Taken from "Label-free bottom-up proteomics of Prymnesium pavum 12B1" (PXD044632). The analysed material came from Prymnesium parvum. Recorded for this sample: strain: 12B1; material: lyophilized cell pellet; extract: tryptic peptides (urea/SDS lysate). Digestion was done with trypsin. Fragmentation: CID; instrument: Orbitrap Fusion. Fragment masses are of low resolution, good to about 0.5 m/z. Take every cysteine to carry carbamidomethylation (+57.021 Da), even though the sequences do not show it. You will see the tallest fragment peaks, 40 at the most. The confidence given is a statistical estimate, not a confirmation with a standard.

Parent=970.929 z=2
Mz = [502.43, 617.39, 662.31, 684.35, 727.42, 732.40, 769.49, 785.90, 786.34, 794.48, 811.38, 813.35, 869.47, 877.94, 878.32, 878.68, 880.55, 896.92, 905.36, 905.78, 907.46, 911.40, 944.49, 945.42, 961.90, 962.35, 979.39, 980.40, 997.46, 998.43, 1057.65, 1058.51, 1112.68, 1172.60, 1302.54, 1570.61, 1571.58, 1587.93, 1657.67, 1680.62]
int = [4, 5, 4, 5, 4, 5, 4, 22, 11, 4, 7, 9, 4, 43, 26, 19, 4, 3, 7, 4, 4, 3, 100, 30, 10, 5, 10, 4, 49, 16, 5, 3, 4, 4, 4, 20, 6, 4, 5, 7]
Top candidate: DAPSPGDEDIPDDDKIEL
How sure: 0.99
Modifications: none; Theoretical neutral mass: 1939.8535 Da; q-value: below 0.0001; Protein: Uncharacterized protein (AB1Y20_004056, A0AB34J8V3); Position in protein: 172-189; Organism: Prymnesium parvum; Order not fixed by the main ion series: D1-A2, P5-E8, P11-D12, K15-I16, E17-L18
Identified fragments:
502.43 → y4
617.39 → y5
732.40 → y6
769.49 → b8
785.90 → y14++
877.94 → y16++
944.49 → y8
945.42 → y8 isotope
961.90 → parent-H2O++
979.39 → b10-H2O
980.40 → b10-H2O isotope
997.46 → b10
998.43 → b10 isotope
1057.65 → y9
1058.51 → y9 isotope
1172.60 → y10
1570.61 → y14
1571.58 → y14 isotope
1657.67 → y15
1680.62 → b16